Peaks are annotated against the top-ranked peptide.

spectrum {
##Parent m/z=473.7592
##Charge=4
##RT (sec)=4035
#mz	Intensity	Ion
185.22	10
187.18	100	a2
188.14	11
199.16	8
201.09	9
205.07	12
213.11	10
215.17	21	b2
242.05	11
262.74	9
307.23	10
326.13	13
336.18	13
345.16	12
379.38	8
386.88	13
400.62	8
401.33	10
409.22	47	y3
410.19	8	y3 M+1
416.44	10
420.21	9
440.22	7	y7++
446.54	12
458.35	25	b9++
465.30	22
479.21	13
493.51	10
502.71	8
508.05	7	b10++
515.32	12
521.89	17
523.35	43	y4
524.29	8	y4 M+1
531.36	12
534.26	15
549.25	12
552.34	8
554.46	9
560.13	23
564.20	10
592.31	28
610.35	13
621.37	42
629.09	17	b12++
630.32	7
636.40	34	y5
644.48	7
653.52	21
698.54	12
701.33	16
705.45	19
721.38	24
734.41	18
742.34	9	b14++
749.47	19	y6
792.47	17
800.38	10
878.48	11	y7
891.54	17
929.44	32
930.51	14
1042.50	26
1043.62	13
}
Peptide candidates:
* TLGN[Deamidated]GRPFAVELLNPHR	fairly confident, 90%
Theoretical neutral mass: 1891.0064 Da; Error: +0.7 ppm; Stretches of unproven order: T1-L2, G3-A9, P15-R17

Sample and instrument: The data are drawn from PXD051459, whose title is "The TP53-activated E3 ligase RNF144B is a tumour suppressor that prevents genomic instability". The sample was sourced from Mus musculus. Recorded for this sample: material: oncogene-expressing (E1A, HRas G12V) mouse embryonic fibroblasts; genotype: control shRNA (Renilla); medium: DMEM with 10% FBS. Proteolytic enzyme: trypsin. Note that the data were acquired on Orbitrap Eclipse with HCD fragmentation. Low-resolution MS/MS; allow 0.5 m/z on fragment masses.